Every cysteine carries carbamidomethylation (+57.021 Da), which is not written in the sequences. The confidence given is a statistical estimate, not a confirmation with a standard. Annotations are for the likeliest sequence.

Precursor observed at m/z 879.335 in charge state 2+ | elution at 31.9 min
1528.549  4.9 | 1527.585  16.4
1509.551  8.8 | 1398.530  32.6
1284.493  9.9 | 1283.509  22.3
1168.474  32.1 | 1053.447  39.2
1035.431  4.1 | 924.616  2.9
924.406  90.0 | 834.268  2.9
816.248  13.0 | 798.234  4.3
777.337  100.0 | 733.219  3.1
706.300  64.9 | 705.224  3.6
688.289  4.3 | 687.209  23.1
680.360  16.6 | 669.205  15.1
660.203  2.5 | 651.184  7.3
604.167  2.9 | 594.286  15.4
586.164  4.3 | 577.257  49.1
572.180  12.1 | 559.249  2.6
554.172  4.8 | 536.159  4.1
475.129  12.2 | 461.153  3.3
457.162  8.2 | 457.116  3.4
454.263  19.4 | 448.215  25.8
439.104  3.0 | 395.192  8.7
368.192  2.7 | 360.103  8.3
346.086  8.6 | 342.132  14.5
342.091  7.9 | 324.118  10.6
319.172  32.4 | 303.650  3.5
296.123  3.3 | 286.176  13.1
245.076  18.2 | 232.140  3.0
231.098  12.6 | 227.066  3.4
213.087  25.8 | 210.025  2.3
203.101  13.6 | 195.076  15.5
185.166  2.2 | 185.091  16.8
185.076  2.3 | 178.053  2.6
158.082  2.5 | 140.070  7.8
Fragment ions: {"232.140": "y2", "319.172": "y3", "448.215": "y4", "577.257": "y5", "706.300": "y6", "777.337": "y7", "924.406": "y8", "1053.447": "y9", "1168.474": "y10", "1283.509": "y11", "1398.530": "y12", "1527.585": "y13", "231.098": "b2", "705.224": "b6", "834.268": "b7", "559.249": "y5-18", "688.289": "y6-18", "1035.431": "y9-18", "1509.551": "y13-18", "213.087": "b2-18", "342.132": "b3-18", "572.180": "b5-18", "687.209": "b6-18", "816.248": "b7-18", "203.101": "a2", "227.066": "int ED-18", "245.076": "int ED", "342.091": "int EDD-18", "346.086": "int DDD", "360.103": "int EDD", "461.153": "int TEDD", "475.129": "int EDDD"}
Interpretation: ETEDDDEFAEEESRG
Est. probability: 99%
PTMs: none
Monoisotopic mass: 1756.6548 Da
Share of listed intensity explained: 76%
Bond coverage: 12 of 14
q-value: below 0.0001
Taxon: Amycolatopsis mediterranei
Precursor neutral mass: 1756.655 Da

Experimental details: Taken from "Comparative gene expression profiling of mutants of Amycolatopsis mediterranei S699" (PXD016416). Biological source: Amycolatopsis mediterranei S699. The sample: material: cells. Peptides were produced with trypsin as the protease. Which instrument? Q Exactive.